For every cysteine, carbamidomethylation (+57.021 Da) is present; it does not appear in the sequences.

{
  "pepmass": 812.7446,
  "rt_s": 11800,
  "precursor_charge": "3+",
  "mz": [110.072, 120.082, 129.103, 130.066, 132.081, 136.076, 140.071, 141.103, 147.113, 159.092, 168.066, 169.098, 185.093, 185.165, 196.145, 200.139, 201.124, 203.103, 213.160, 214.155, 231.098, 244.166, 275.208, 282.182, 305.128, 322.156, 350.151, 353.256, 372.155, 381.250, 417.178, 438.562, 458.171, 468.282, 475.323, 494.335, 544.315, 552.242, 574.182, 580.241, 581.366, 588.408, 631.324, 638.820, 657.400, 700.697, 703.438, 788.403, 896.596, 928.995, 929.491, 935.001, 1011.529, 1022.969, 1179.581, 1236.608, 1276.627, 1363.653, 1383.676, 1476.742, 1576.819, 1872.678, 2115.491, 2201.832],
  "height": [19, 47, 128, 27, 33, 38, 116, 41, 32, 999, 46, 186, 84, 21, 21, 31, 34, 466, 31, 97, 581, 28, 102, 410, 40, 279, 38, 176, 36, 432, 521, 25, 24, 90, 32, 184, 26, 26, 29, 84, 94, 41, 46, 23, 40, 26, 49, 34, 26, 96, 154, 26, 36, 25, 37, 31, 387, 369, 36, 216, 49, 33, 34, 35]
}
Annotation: 129.103 = y1-H2O; 136.076 = imm(Y); 141.103 = PA-CO internal; 147.113 = y1; 159.092 = imm(W); 169.098 = PA internal; 185.093 = SP internal; 185.165 = LV-CO internal; 201.124 = IS internal; 203.103 = a2; 213.160 = LV internal; 231.098 = b2; 275.208 = y2; 282.182 = PAL internal; 322.156 = WY-CO internal; 350.151 = WY internal; 381.250 = PALV internal; 417.178 = b3; 475.323 = y4; 494.335 = PALVI internal; 552.242 = a4; 580.241 = b4; 581.366 = PALVIS internal; 588.408 = y5; 638.820 = y11²⁺; 703.438 = y6; 788.403 = y14²⁺; 928.995 = y17²⁺; 929.491 = y17²⁺ 13C; 1179.581 = y10; 1276.627 = y11; 1363.653 = y12; 1476.742 = y13
Best match: TEWYPALVISPSCNDDITVKK
Certainty: 99%
Monoisotopic mass: 2435.2043 Da; Bond coverage: 13 of 20; Taxon: Homo sapiens; Precursor neutral mass: 2435.212 Da; Residues the ladder does not order: T1-E2, P5-L7, S12-D15, T18-V19

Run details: Source species: Homo sapiens. Experimental condition: strain: HEK293T; material: cells; method: Q Exactive, data-dependent MS/MS. The protease here was trypsin. The technique used to fragment the peptides was HCD.